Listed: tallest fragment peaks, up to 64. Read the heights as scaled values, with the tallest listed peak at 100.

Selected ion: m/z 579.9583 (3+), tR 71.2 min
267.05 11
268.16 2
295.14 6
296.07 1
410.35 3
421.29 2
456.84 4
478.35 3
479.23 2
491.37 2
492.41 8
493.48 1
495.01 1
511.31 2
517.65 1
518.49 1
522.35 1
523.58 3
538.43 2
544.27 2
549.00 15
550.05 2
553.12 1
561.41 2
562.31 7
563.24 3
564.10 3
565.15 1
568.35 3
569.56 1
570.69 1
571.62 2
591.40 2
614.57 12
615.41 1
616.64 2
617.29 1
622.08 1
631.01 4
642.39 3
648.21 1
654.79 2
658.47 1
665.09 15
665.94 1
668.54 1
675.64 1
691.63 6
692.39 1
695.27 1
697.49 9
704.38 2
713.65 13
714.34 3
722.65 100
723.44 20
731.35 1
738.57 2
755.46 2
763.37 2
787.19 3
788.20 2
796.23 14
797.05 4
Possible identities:
  FFDTMIAAHLLESSR - 99%
PTMs: none | Precursor error: -1.4 ppm | Share of listed intensity explained: 64% | Measured neutral mass: 1736.853 Da
Annotated peaks:
267.05	a2+
295.14	b2+
410.35	b3+
456.84	y8++
478.35	y4+
492.41	y9++
549.00	y10++
591.40	y5+
614.57	y11++
631.01	b11++
642.39	b5+
665.09	y12++
713.65	y13-H2O++
722.65	y13++
755.46	b6+
796.23	y14++

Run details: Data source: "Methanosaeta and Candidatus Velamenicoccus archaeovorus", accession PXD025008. Metaproteomics of a methanogenic limonene-degrading enrichment culture containing Methanosaeta and the Omnitrophica (OP3) epibiont Candidatus Velamenicoccus archaeovorus, to study its predatory metabolism. Two replicate cultures were split by differential centrifugation into three cell fractions (10kS cells, 100S aggregates, 100S cells), each separated by SDS-PAGE into 10 gel slices. Conditions of this sample: run type: fraction series; organism: Methanosaeta and Candidatus Velamenicoccus archaeovorus (enrichment culture); material: cells; medium: methanogenic medium with limonene as carbon source; fraction: gel slice 01. For digestion, trypsin was used. These are CID spectra acquired on LTQ Orbitrap Velos. Low-resolution MS/MS; allow 0.5 m/z on fragment masses.